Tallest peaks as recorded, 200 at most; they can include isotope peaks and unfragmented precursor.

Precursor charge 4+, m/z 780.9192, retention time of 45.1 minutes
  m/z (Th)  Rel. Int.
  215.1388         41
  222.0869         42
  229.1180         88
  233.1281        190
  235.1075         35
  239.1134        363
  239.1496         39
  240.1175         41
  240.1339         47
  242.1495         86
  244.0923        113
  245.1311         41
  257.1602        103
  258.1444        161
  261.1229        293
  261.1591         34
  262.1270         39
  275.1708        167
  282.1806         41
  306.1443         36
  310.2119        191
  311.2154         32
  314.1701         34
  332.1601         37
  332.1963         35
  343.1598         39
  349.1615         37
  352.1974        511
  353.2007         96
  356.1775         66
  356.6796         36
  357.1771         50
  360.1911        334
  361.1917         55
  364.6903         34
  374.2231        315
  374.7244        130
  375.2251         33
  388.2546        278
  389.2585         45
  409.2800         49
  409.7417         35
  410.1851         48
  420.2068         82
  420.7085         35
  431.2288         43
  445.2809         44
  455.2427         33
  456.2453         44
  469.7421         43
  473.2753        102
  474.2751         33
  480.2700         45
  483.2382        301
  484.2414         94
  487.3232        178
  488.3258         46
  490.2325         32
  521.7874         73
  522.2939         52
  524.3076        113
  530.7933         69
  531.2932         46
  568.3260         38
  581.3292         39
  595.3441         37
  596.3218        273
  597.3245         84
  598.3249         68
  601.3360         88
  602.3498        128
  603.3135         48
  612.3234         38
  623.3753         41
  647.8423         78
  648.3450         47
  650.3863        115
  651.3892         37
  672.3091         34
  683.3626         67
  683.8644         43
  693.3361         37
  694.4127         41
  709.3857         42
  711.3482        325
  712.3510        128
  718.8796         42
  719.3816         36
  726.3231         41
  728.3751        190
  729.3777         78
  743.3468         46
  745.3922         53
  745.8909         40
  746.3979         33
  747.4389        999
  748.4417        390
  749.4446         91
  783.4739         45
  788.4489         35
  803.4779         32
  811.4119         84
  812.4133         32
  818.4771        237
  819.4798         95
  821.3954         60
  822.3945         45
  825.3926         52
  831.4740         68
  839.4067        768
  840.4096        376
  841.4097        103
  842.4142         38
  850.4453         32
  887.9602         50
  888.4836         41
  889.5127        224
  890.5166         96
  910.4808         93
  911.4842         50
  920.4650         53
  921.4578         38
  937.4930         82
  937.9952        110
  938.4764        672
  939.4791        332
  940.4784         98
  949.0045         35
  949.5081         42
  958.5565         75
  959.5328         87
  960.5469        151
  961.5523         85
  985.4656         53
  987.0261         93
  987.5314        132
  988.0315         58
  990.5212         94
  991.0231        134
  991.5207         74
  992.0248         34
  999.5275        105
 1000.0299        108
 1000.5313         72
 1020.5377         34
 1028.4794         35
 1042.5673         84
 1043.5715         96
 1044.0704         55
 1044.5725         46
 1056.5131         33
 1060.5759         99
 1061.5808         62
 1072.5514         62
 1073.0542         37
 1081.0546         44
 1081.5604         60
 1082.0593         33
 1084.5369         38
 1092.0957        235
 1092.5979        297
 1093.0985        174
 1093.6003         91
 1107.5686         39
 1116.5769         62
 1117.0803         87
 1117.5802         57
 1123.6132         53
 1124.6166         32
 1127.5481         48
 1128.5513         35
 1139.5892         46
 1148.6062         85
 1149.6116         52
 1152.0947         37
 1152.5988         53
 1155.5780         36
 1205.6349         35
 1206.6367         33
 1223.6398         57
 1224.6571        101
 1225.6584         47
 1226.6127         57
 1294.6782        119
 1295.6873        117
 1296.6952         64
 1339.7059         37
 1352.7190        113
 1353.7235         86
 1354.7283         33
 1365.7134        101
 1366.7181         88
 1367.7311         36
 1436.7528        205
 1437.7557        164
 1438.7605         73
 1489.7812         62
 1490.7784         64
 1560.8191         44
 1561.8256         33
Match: THLMLDQVPLVVDVAHGATYAAAPYVLQK, secure
Modifications: none
Precursor error: -0.0 ppm
Bond coverage: 23 of 28
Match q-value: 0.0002
Source protein: Phosphoglucosamine mutase (glmM, B5Y9E8)
Residues whose order the peaks leave open: T1-H2, D13-A15, G17-A18, Q28-K29
Assigned peaks: 229.1180 internal LD, 233.1281 internal PY-28, 235.1075 internal YA, 239.1134 b_2, 240.1175 b_2 isotope, 240.1339 internal AAP, 242.1495 internal LQ, 244.0923 internal DQ, 245.1311 internal LM, 257.1602 y_2-18, 258.1444 y_2-17, 261.1229 internal PY, 262.1270 internal PY isotope, 275.1708 y_2, 306.1443 internal YAA, 310.2119 internal VPL, 311.2154 internal VPL isotope, 314.1701 internal VVD, 332.1601 internal APY, 343.1598 internal DQV, 352.1974 b_3, 353.2007 b_3 isotope, 356.1775 b_6^2+, 356.6796 b_6^2+ isotope, 357.1771 internal LDQ, 360.1911 internal PYV, 361.1917 internal PYV isotope, 374.2231 y_6^2+, 374.7244 y_6^2+ isotope, 375.2251 y_6^2+ 2nd isotope, 388.2546 y_3, 389.2585 y_3 isotope, 409.2800 internal VPLV, 409.7417 y_7^2+, 420.2068 b_7^2+, 420.7085 b_7^2+ isotope, 431.2288 internal APYV, 455.2427 a_4, 456.2453 internal LDQV, 469.7421 b_8^2+, 473.2753 internal PYVL, 474.2751 internal PYVL isotope, 483.2382 b_4, 484.2414 b_4 isotope, 487.3232 y_4, 488.3258 y_4 isotope, 524.3076 internal PLVVD, 568.3260 a_5, 596.3218 b_5, 597.3245 b_5 isotope, 598.3249 b_5 2nd isotope, 601.3360 internal PYVLQ, 623.3753 internal PLVVDV, 650.3863 y_5, 651.3892 y_5 isotope, 693.3361 b_6-18, 711.3482 b_6, 712.3510 b_6 isotope, 745.3922 y_14^2+, 745.8909 y_14^2+ isotope, 746.3979 y_14^2+ 2nd isotope, 747.4389 y_6, 748.4417 y_6 isotope, 749.4446 y_6 2nd isotope, 811.4119 a_7, 812.4133 a_7 isotope, 818.4771 y_7, 819.4798 y_7 isotope, 821.3954 b_7-18, 822.3945 b_7-18 isotope, 839.4067 b_7, 840.4096 b_7 isotope, 841.4097 b_7 2nd isotope, 842.4142 b_7 3rd isotope, 887.9602 y_17^2+, 889.5127 y_8, 890.5166 y_8 isotope, 910.4808 a_8, 911.4842 a_8 isotope, 920.4650 b_8-18, 937.4930 y_18^2+, 937.9952 y_18^2+ isotope, 938.4764 b_8, 939.4791 b_8 isotope, 940.4784 b_8 2nd isotope, 949.0045 b_18^2+, 949.5081 b_18^2+ isotope, 960.5469 y_9, 961.5523 y_9 isotope, 987.0261 y_19^2+, 987.5314 y_19^2+ isotope, 988.0315 y_19^2+ 2nd isotope, 990.5212 b_19-18^2+, 991.0231 b_19-18^2+ isotope, 991.5207 b_19-18^2+ 2nd isotope, 992.0248 b_19-18^2+ 3rd isotope, 999.5275 b_19^2+, 1000.0299 b_19^2+ isotope, 1000.5313 b_19^2+ 2nd isotope, 1043.5715 y_20^2+, 1044.0704 y_20^2+ isotope, 1044.5725 y_20^2+ 2nd isotope, 1072.5514 b_20-17^2+, 1073.0542 b_20-17^2+ isotope, 1081.0546 b_20^2+, 1081.5604 b_20^2+ isotope, 1082.0593 b_20^2+ 2nd isotope, 1092.0957 y_21^2+, 1092.5979 y_21^2+ isotope, 1093.0985 y_21^2+ 2nd isotope, 1093.6003 y_21^2+ 3rd isotope, 1107.5686 b_21-18^2+, 1116.5769 b_21^2+, 1117.0803 b_21^2+ isotope, 1117.5802 b_21^2+ 2nd isotope, 1123.6132 y_10, 1124.6166 y_10 isotope, 1148.6062 b_10, 1149.6116 b_10 isotope, 1152.0947 b_22^2+, 1152.5988 b_22^2+ isotope, 1224.6571 y_11, 1225.6584 y_11 isotope, 1352.7190 y_13, 1353.7235 y_13 isotope, 1354.7283 y_13 2nd isotope, 1489.7812 y_14, 1490.7784 y_14 isotope, 1560.8191 parent^2+

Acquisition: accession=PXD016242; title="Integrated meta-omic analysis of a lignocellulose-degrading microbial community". The sample: organism: SEM1b microbial consortium (Ruminiclostridium thermocellum, Coprothermobacter proteolyticus, Methanothermobacter thermautotrophicus and others); material: cells from culture; medium: spruce cellulose medium; time: 13 h. The digestion used trypsin. Fragment spectra were generated by HCD and measured on Q Exactive.